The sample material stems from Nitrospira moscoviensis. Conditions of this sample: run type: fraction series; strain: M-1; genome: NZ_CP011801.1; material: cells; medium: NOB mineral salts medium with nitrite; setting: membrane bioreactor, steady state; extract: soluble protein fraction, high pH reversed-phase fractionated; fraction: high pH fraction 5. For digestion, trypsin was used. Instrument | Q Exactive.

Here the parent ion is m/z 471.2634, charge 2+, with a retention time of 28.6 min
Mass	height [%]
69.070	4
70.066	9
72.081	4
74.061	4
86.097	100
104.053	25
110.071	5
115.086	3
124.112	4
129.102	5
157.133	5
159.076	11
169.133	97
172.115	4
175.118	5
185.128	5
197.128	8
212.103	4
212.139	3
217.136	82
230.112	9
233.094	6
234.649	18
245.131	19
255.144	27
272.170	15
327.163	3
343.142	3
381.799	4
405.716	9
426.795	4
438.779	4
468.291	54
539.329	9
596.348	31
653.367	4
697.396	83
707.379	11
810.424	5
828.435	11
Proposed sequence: IMTGAPVPR (99%)
Modified residues: none; Calculated monoisotopic mass: 940.5164 Da; Mass error: -4.4 ppm; Intensity explained: 91%; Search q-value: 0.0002; From protein: Molybdopterin molybdenumtransferase (moeA, A0A0K2GGH8); Organism: Nitrospira moscoviensis
Assigned peaks:
- 86.097: L/I immonium
- 169.133: internal-PV-CO
- 697.396: y7
- 217.136: a2
- 468.291: y4
- 596.348: y6
- 255.144: y2-NH3
- 104.053: M immonium
- 245.131: b2
- 234.649: y4++
- 272.170: y2
- 159.076: internal-TG
- 828.435: y8
- 70.066: P immonium
- 230.112: internal-TGA
- 539.329: y5
- 405.716: y8-H2O++
- 197.128: internal-PV
- 233.094: internal-MT
- 810.424: y8-H2O
- 175.118: y1
- 212.103: internal-TGA-H2O
- 72.081: V immonium
- 74.061: T immonium
- 327.163: internal-TGAP